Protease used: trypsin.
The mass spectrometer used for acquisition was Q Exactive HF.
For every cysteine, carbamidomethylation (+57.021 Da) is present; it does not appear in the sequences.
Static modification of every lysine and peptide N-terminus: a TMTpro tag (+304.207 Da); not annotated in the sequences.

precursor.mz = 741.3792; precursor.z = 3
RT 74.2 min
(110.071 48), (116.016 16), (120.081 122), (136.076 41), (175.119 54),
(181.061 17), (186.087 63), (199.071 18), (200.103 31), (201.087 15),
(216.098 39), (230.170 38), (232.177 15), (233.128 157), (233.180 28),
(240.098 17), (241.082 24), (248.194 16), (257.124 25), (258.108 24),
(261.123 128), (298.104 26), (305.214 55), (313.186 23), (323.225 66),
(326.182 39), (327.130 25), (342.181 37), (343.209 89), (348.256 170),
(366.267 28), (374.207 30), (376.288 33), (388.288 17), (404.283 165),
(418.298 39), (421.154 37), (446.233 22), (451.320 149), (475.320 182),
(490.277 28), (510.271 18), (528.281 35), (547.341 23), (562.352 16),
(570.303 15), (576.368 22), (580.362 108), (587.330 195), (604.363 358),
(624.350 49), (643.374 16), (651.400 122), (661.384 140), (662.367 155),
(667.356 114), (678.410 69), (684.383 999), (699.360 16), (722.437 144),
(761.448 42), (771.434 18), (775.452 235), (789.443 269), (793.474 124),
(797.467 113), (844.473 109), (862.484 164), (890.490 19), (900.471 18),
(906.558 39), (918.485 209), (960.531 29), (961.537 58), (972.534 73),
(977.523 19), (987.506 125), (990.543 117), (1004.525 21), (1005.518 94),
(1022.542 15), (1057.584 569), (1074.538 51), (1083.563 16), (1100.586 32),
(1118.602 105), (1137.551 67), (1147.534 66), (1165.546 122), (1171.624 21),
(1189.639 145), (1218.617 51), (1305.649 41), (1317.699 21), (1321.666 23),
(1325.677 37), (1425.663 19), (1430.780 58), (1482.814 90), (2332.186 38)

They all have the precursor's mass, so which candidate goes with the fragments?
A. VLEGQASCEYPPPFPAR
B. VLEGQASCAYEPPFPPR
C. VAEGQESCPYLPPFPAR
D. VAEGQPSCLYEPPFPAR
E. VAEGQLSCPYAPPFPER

It's C: VAEGQESCPYLPPFPAR.

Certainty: high
Ions assigned:
m/z 120.081: immonium F
m/z 136.076: immonium Y
m/z 175.119: y1
m/z 186.087: int(GQ)
m/z 201.087: int(AE)
m/z 233.128: int(PY-CO)
m/z 240.098: int(QE-H2O)
m/z 258.108: int(QE)
m/z 261.123: int(PY)
m/z 305.214: whole tag
m/z 326.182: y3-NH3
m/z 342.181: int(PPF)
m/z 343.209: y3
m/z 374.207: int(PYL)
m/z 376.288: a1
m/z 404.283: b1
m/z 421.154: int(CPY)
m/z 475.320: b2
m/z 490.277: y4
m/z 510.271: int(PPFPA)
m/z 570.303: y5-NH3
m/z 576.368: a3
m/z 587.330: y5
m/z 604.363: b3
m/z 643.374: b4-H2O
m/z 661.384: b4
m/z 667.356: y6-NH3
m/z 684.383: y6
m/z 761.448: a5
m/z 771.434: b5-H2O
m/z 789.443: b5
m/z 797.467: y7
m/z 890.490: a6
m/z 900.471: b6-H2O
m/z 918.485: b6
m/z 960.531: y8
m/z 977.523: a7
m/z 987.506: b7-H2O
m/z 1005.518: b7
m/z 1057.584: y9
m/z 1137.551: a8
m/z 1147.534: b8-H2O
m/z 1165.546: b8
m/z 1425.663: b10
Probably mixed in: IEDLSQQAQLAAAEK, 3+, precursor 741.75. Ions: y1 451.320, b2 547.341, y2 580.362, y3 651.400, b3 662.367, y4 722.437, b4 775.452, y5 793.474, b5 862.484, y6 906.558, b6 990.543, b7 1118.602, b8 1189.639, b9 1317.699, b10 1430.780